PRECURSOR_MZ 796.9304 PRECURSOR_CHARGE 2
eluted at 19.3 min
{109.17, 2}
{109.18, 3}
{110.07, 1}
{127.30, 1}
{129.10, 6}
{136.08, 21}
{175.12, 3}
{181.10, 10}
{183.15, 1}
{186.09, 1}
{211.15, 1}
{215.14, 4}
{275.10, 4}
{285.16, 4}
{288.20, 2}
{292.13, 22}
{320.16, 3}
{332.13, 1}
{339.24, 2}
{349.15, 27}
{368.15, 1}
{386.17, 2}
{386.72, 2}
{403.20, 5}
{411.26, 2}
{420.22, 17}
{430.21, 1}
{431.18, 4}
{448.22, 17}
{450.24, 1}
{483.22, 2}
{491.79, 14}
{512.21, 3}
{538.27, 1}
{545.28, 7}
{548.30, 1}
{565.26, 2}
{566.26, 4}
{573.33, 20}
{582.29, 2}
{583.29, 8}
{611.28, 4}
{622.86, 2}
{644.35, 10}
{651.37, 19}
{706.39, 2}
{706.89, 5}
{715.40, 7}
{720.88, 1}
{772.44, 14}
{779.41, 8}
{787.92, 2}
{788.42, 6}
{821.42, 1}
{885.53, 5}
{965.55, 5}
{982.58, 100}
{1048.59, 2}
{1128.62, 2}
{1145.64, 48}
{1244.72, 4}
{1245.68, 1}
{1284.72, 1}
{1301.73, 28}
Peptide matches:
* YQGVYPIKVNQQR	secure, 99%
Modified residues: none | Elemental formula: C72H113N21O20 | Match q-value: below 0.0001 | Species: Akkermansia muciniphila | Neutral mass: 1591.846 Da | Order not shown by the fragments: N10-Q12
Identified fragments: y1 = 175.12, y4 = 545.28, y5 = 644.35, y6 = 772.44, y6++ = 386.72, y7 = 885.53, y8 = 982.58, y8++ = 491.79, y9 = 1145.64, y9++ = 573.33, y10 = 1244.72, y10++ = 622.86, y11 = 1301.73, y11++ = 651.37, y12++ = 715.40, b2 = 292.13, b3 = 349.15, b4 = 448.22, b5 = 611.28, b7 = 821.42, b9 = 1048.59, y8-NH3 = 965.55, y9-NH3 = 1128.62, y12-NH3++ = 706.89, b2-NH3 = 275.10, b3-NH3 = 332.13, b4-H2O = 430.21, a4 = 420.22, a5 = 583.29, precursor-H2O++ = 787.92, precursor-NH3++ = 788.42, PI-CO internal = 183.15, QG internal = 186.09, PI internal = 211.15, QGV internal = 285.16, GVY internal = 320.16, PIK internal = 339.24, Imm-Y = 136.08

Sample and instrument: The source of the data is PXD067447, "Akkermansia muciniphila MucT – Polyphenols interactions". The sample analysed here came from Akkermansia muciniphila ATCC BAA-835. Conditions of this sample: strain: MucT (ATCC BAA-835); material: cells; medium: basal medium; treatment: vehicle control; time: 21 h. Digestion: trypsin. Tandem mass spectra were obtained on Orbitrap Exploris 480 by means of HCD fragmentation.